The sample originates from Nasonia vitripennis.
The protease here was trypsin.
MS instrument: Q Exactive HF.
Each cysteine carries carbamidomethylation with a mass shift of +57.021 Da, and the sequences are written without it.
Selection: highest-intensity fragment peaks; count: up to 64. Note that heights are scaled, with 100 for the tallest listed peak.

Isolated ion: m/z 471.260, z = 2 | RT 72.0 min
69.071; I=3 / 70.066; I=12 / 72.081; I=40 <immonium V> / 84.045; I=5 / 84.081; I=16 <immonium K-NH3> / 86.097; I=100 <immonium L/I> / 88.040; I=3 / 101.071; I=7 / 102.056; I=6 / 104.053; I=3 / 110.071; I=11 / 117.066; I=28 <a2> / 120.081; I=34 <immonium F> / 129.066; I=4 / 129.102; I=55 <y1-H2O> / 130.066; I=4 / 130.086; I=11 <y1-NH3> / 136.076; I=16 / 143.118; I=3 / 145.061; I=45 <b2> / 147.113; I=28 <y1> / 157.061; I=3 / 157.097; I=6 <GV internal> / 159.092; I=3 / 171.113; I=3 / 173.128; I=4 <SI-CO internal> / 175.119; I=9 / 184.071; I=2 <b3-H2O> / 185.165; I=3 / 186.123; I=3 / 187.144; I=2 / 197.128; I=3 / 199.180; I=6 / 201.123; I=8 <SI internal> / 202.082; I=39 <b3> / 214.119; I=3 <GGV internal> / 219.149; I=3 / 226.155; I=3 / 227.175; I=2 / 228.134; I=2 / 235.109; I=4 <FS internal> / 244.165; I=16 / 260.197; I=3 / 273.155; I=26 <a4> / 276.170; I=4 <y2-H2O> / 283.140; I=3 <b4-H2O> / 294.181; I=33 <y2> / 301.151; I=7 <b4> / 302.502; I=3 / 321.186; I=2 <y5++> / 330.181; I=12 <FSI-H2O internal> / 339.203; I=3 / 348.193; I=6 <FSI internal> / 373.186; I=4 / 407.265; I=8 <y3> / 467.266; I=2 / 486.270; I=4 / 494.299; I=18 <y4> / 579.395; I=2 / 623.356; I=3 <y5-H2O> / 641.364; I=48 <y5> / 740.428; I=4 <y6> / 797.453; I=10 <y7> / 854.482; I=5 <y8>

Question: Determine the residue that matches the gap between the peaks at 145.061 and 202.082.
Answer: They sit 57.021 apart, and that matches glycine (G) (residue mass 57.021).

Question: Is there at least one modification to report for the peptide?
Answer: No modifications to list.

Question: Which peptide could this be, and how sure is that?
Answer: SGGVFSIFK [0.99]

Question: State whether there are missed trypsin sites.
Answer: Count: 0.